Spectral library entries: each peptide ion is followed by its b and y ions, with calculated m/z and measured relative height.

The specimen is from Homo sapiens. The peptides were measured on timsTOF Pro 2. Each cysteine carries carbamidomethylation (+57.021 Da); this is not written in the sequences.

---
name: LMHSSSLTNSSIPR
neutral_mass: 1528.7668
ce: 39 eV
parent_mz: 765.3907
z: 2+
msms:
  382.191: 74  # b3
  673.363: 59  # y6
  756.371: 96  # b7
  774.410: 100  # y7
  971.461: 21  # b9
  974.527: 50  # y9
  1061.559: 63  # y10
  1148.591: 34  # y11

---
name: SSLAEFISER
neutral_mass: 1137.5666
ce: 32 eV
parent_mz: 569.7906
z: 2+
msms:
  288.155: 24  # b3
  304.162: 15  # y2
  359.193: 13  # b4
  391.194: 36  # y3
  488.235: 23  # b5
  504.278: 19  # y4
  635.304: 18  # b6
  651.346: 100  # y5
  780.389: 64  # y6
  851.426: 84  # y7
  964.462: 20  # b9
  964.510: 24  # y8
  1051.542: 10  # y9

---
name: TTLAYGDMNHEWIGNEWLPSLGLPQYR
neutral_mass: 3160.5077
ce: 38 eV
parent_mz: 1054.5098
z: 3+
msms:
  316.187: 59  # b3
  338.182: 29  # y2
  515.788: 60  # y9 2+
  563.294: 27  # y4
  572.330: 100  # y10 2+
  733.399: 30  # y6
  815.423: 37  # y14 2+
  846.483: 43  # y7
  871.965: 15  # y15 2+
  916.899: 47  # b16 2+
  933.515: 26  # y8
  1009.939: 43  # b17 2+
  1030.568: 87  # y9
  1066.481: 39  # b18 2+
  1143.652: 30  # y10
  1215.065: 33  # b21 2+
  1329.731: 34  # y11

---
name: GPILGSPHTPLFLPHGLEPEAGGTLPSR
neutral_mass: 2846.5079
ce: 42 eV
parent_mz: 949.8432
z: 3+
msms:
  262.151: 72  # y2
  359.204: 98  # y3
  381.250: 52  # b4
  525.303: 57  # b6
  710.863: 7  # y14 2+
  759.389: 82  # y15 2+
  782.935: 71  # b15 2+
  984.511: 46  # y10
  1045.557: 58  # b20 2+
  1113.553: 31  # y11
  1162.113: 100  # y22 2+
  1234.140: 65  # y24 2+

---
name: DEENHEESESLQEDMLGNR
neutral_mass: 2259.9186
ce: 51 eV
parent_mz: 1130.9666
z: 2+
msms:
  346.183: 50  # y3
  590.308: 100  # y5
  705.335: 30  # y6
  754.264: 70  # b6
  834.377: 40  # y7
  883.306: 85  # b7
  1162.552: 78  # y10
  1299.497: 41  # b11

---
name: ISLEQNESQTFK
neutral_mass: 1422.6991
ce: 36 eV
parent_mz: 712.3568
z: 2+
msms:
  395.229: 100  # y3
  443.250: 84  # b4
  610.320: 57  # y5
  853.405: 62  # y7
  981.464: 29  # y8
  1110.506: 54  # y9
  1223.590: 30  # y10

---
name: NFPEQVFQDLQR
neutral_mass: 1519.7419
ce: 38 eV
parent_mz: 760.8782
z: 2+
msms:
  416.262: 71  # y3
  616.273: 66  # b5
  659.347: 99  # y5
  715.341: 57  # b6
  806.416: 68  # y6
  905.484: 19  # y7
  1033.542: 100  # y8
  1162.585: 79  # y9
  1259.638: 33  # y10

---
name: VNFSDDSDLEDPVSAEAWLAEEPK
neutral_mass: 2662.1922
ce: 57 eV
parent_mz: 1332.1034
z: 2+
msms:
  244.166: 43  # y2
  502.251: 63  # y4
  573.288: 76  # y5
  686.372: 100  # y6
  872.451: 45  # y7
  943.488: 93  # y8
  993.416: 24  # b9
  1072.531: 39  # y9
  1122.459: 55  # b10
  1143.568: 29  # y10
  1237.485: 29  # b11
  1541.748: 21  # y14

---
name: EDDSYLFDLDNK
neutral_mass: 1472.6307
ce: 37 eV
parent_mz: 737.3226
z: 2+
msms:
  261.156: 20  # y2
  360.104: 40  # b3
  376.183: 11  # y3
  447.136: 26  # b4
  489.267: 52  # y4
  604.294: 60  # y5
  610.199: 22  # b5
  723.283: 26  # b6
  751.362: 100  # y6
  864.446: 49  # y7
  1027.510: 18  # y8
  1114.542: 28  # y9
  1229.568: 23  # y10

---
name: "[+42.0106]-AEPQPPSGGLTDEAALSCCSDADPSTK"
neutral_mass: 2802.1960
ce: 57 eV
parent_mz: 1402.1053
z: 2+
msms:
  335.193: 86  # y3
  432.245: 47  # y4
  468.209: 52  # b4
  547.272: 37  # y5
  618.309: 75  # y6
  733.336: 35  # y7
  806.368: 57  # b8
  820.368: 100  # y8
  976.473: 53  # b10
  980.399: 53  # y9
  1140.430: 7  # y10
  1227.462: 36  # y11
  1340.546: 28  # y12
  1392.628: 59  # b14

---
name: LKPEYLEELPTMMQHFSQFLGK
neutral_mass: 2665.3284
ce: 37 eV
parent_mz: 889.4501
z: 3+
msms:
  242.186: 17  # b2
  464.287: 33  # y4
  468.282: 55  # b4
  611.805: 56  # y10 2+
  657.353: 56  # b11 2+
  679.377: 37  # y6
  776.376: 48  # y13 2+
  826.446: 36  # y7
  873.472: 12  # b7
  897.439: 83  # y15 2+
  961.961: 72  # y16 2+
  963.505: 80  # y8
  1002.514: 36  # b8
  1018.503: 70  # y17 2+
  1091.563: 49  # y9
  1100.034: 61  # y18 2+
  1115.598: 26  # b9
  1213.082: 100  # y20 2+